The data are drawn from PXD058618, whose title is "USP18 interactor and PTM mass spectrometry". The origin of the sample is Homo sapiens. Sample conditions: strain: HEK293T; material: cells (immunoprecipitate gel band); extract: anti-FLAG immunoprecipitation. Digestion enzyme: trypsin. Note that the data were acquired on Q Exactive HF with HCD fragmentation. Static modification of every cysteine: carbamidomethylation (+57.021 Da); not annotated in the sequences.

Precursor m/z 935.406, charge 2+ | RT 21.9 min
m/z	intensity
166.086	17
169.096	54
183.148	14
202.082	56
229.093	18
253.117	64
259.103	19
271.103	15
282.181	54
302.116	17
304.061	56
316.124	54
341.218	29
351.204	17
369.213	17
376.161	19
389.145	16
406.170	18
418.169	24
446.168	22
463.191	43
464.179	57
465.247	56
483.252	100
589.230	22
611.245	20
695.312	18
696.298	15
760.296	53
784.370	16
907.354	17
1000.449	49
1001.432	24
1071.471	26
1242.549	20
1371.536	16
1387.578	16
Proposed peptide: APISNPGM[Oxidation]SEAGNFGGNSF
Reliability: 95%
Close rivals: none close
PTMs: oxidation on M8 | Bond coverage: 10 of 18 | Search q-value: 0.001 | Protein: Replication protein A 32 kDa subunit (RPA2, P15927) | Location: 181-199 | Species: Homo sapiens | Neutral mass: 1868.797 Da | Cleavage: one end was not made by the enzyme | Order taken from the database: A1-P2, P6-M8, S9-E10, G12-N13, F14-N17
Fragment assignments:
166.086: y1
169.096: b2
202.082: int SN
229.093: int GGN
253.117: y2
259.103: int GNS
282.181: b3
302.116: int PGM[Oxidation]
316.124: int GGNS
341.218: a4
351.204: b4-H2O
369.213: b4
376.161: int GNFG
406.170: y4-H2O
463.191: y5-H2O
464.179: y5-NH3
465.247: b5-H2O
483.252: b5
589.230: int PGM[Oxidation]SEA
611.245: y6-NH3
784.370: b8
1000.449: b10
1071.471: b11
1242.549: b13
1387.578: y14